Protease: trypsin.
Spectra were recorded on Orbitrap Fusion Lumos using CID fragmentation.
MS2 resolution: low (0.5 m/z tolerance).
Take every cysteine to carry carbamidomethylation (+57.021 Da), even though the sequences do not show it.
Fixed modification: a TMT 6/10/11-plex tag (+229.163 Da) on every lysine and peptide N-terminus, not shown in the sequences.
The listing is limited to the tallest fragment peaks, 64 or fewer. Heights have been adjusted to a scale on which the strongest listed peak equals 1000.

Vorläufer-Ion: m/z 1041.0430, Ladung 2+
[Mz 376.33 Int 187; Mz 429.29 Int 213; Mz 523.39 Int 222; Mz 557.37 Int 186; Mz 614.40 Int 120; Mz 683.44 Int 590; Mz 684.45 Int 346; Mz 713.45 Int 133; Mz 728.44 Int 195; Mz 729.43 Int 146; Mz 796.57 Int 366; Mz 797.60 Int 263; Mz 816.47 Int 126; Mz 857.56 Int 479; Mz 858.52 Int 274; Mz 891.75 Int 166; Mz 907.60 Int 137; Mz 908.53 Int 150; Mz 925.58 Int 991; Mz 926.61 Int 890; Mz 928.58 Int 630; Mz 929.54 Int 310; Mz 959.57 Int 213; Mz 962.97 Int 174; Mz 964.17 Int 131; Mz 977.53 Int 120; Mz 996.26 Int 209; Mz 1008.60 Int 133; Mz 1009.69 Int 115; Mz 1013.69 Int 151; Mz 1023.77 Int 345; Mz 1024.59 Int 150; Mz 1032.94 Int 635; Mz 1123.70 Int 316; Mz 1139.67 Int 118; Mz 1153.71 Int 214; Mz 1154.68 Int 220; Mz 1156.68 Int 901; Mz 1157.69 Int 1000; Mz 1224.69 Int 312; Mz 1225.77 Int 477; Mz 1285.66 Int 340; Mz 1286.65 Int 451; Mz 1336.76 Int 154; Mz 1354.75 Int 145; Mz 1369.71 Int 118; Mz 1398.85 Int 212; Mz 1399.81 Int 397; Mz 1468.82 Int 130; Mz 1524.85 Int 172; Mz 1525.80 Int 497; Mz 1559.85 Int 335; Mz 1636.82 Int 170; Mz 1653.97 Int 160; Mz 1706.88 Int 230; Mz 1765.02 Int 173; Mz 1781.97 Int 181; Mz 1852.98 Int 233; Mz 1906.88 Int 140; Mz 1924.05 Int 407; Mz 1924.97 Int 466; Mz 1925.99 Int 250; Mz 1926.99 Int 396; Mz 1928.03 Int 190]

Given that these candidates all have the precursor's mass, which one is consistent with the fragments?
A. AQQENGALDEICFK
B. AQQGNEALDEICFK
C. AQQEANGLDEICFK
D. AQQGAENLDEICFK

(B)

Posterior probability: 99%
Peak annotations:
925.58 → y5
1156.68 → b9
1032.94 → parent-NH3++
928.58 → b7
683.44 → y3
857.56 → b6
796.57 → y4
684.45 → y3 M+1
1285.66 → b10
1224.69 → y8
929.54 → b7 M+1
858.52 → b6 M+1
523.39 → y2
1153.71 → y7
429.29 → b2
1398.85 → b11
728.44 → b5
376.33 → y1
557.37 → b3
1524.85 → y11
1336.76 → y9-NH3
908.53 → y5-NH3
907.60 → y5-H2O
614.40 → b4
1139.67 → b9-NH3